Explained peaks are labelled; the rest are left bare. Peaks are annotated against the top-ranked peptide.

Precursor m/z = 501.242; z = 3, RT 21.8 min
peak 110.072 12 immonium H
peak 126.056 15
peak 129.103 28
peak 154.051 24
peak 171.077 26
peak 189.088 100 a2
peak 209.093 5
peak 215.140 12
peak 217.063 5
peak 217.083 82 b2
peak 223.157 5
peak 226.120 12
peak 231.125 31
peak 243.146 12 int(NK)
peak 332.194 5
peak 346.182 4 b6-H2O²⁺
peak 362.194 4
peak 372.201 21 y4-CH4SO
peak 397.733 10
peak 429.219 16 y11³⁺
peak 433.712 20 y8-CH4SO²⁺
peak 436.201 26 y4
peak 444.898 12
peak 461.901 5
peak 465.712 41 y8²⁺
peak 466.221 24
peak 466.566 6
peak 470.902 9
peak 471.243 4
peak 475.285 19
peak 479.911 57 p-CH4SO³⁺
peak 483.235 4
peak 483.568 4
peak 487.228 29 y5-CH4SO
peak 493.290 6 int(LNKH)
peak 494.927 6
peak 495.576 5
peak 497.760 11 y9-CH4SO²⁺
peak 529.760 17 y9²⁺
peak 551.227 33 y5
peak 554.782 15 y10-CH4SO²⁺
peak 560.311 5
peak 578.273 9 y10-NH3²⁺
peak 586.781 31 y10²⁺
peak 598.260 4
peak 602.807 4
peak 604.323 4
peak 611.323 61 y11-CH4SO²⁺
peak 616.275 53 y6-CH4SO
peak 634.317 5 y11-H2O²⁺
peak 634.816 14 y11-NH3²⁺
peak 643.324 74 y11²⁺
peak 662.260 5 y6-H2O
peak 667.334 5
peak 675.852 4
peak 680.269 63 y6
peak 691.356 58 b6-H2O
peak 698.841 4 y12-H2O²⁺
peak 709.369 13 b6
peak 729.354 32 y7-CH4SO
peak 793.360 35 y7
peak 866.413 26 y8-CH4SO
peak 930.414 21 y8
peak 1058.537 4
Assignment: SELNKHIEDGM[+15.9949]GR (99%)
PTMs: oxidation on M11
Intensity explained: 77%
Source protein: Mitofusin-1 (MFN1, Q8IWA4)
Location: 443-455
Organism: Homo sapiens
Residues whose order the peaks leave open: S1-E2, G10-R13

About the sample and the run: Species of origin: Homo sapiens. enzyme=trypsin. For these spectra the fragmentation method was HCD.